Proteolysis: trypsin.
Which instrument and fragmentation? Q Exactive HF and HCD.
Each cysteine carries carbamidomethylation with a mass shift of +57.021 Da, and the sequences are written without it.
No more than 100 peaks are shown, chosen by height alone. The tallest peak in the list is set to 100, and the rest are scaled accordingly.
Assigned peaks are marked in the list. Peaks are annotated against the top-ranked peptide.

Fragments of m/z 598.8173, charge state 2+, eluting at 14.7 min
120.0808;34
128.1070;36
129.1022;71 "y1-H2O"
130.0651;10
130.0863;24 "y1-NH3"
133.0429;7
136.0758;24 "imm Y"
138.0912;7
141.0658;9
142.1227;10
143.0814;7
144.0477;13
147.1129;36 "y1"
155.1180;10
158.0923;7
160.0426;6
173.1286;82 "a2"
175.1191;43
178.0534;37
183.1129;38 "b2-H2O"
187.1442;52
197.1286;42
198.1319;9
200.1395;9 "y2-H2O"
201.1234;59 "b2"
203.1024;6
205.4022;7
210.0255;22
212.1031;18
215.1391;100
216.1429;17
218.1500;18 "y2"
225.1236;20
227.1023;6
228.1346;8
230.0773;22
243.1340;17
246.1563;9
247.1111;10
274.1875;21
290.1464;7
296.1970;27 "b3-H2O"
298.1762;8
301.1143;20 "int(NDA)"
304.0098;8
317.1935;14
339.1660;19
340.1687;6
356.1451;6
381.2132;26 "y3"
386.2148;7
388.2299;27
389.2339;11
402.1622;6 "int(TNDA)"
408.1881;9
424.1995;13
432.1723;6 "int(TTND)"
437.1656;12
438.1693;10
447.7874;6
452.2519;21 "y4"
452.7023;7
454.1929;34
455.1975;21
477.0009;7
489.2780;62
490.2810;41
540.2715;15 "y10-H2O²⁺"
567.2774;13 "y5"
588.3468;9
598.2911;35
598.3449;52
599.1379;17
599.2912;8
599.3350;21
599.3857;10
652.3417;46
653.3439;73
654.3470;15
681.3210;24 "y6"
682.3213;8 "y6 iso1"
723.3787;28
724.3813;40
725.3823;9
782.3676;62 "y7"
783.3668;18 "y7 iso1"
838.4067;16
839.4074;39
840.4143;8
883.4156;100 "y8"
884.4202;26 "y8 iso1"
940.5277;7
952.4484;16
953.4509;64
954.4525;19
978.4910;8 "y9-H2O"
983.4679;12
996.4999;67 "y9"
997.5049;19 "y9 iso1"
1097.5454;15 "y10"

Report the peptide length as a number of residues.
Residues: 11.

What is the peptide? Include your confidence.
VTLTTNDAYAK
Match probability: 0.90

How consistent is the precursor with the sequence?
The deviation from the calculated m/z of 598.8115 is +9.7 ppm.

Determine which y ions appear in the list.
y1, y2, y3, y4, y5, y6, y7, y8, y9 and y10.

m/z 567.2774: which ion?
For m/z 567.2774, the assignment is y5: the last 5 residues (DAYAK), charge 1+.

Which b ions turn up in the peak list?
b2.